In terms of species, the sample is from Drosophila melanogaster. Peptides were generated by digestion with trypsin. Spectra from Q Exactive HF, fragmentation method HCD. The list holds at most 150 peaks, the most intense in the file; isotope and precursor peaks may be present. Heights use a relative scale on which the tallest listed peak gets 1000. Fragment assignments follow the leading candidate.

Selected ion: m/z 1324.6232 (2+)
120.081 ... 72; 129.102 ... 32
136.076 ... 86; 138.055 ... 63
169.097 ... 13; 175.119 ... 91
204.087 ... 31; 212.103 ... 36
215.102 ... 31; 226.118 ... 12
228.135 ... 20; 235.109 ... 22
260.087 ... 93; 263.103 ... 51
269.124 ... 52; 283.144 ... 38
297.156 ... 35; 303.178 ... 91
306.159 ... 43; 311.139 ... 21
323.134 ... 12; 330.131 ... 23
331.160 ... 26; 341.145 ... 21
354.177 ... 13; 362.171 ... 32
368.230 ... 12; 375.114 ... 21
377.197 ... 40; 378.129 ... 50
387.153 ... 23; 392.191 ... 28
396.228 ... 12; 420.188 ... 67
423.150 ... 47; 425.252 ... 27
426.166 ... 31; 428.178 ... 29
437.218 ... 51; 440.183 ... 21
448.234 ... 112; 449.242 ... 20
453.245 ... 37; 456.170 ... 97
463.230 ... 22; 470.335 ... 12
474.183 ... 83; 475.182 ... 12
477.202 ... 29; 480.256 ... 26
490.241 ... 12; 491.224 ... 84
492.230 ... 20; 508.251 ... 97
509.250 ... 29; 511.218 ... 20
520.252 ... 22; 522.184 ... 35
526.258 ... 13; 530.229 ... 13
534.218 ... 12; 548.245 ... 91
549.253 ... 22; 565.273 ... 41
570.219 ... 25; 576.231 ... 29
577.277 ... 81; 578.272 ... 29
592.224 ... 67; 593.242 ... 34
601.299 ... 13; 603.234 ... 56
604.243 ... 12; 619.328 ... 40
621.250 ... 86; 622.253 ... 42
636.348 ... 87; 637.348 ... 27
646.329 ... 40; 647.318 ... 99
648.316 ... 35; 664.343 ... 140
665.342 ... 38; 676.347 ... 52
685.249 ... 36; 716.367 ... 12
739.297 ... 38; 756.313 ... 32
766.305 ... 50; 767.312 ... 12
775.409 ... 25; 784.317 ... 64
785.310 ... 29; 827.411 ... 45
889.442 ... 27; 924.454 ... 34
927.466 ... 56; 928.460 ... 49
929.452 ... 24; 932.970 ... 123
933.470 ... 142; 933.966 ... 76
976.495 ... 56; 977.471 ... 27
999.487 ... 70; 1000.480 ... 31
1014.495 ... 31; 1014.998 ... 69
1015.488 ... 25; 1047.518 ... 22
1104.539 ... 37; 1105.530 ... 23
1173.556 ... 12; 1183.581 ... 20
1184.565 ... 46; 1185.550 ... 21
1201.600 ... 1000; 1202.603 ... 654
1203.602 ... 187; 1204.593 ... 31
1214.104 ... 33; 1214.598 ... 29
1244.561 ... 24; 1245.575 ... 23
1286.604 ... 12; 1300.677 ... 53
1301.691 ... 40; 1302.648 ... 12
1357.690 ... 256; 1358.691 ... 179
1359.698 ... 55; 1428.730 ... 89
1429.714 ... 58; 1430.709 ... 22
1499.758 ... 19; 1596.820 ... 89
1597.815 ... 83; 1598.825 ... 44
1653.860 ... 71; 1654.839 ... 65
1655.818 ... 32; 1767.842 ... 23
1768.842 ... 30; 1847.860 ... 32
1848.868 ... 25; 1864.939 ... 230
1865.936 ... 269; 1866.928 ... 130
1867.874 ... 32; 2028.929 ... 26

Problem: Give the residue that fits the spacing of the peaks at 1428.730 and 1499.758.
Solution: Subtraction gives 71.028, which matches the residue mass of alanine (A) (71.037).

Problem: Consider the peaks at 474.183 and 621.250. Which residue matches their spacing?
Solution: The spacing comes out at 147.067. That corresponds to phenylalanine (F), residue mass 147.068.

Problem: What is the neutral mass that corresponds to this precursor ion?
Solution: 2647.232 Da, found by subtracting 1.00728 from the m/z and multiplying the difference by 2.

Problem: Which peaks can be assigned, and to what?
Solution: 175.119 y1 +R | 306.159 y2 +M | 377.197 y3 +A | 448.234 y4 +A | 577.277 y5 +E | 676.347 y6 +V | 775.409 y7 +V | 976.495 y9 +SN | 1047.518 y10 +A | 1104.539 y11 +G | 1201.600 y12 +P | 1300.677 y13 +V | 1357.690 y14 +G | 1428.730 y15 +A | 1499.758 y16 +A | 1596.820 y17 +P | 1653.860 y18 +G | 827.411 y18 2+ | 1864.939 y20 +PN | 932.970 y20 2+ | 1014.495 y21 2+ +Y | 260.087 b3 +SGD | 474.183 b5 +VD | 621.250 b6 +F | 784.317 b7 +Y | 1183.581 y12-H2O | 1184.565 y12-NH3 | 924.454 y20-NH3 2+ | 341.145 b4-H2O | 456.170 b5-H2O | 603.234 b6-H2O | 766.305 b7-H2O | 169.097 internal PA | 212.103 internal PN | 215.102 internal DV | 226.118 internal GPA | 228.135 internal AGV | 235.109 internal DF-CO | 263.103 internal DF | 269.124 internal PNG | 283.144 internal FY-CO | 297.156 internal GPAA | 311.139 internal FY | 330.131 internal DVD | 362.171 internal VDF | 387.153 internal GDVD | 426.166 internal DFY | 437.218 internal PNGPA | 508.251 internal PNGPAA | 120.081 immonium F | 136.076 immonium Y | 449.242 y4 isotope | 475.182 b5 isotope | 509.250 internal PNGPAA isotope | 622.253 b6 isotope | 767.312 b7-H2O isotope | 933.470 y20 2+ isotope | 933.966 y20 2+ 2nd isotope | 1014.998 y21 2+ isotope | 1202.603 y12 isotope | 1203.602 y12 2nd isotope | 1301.691 y13 isotope | 1358.691 y14 isotope | 1359.698 y14 2nd isotope | 1597.815 y17 isotope | 1598.825 y17 2nd isotope | 1865.936 y20 isotope | 1866.928 y20 2nd isotope

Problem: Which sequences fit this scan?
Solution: {"SGDVDFYPNGPAAGVPGASNVVEAAMR": "near certain, 99%"}

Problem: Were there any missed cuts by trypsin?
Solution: Count: 0.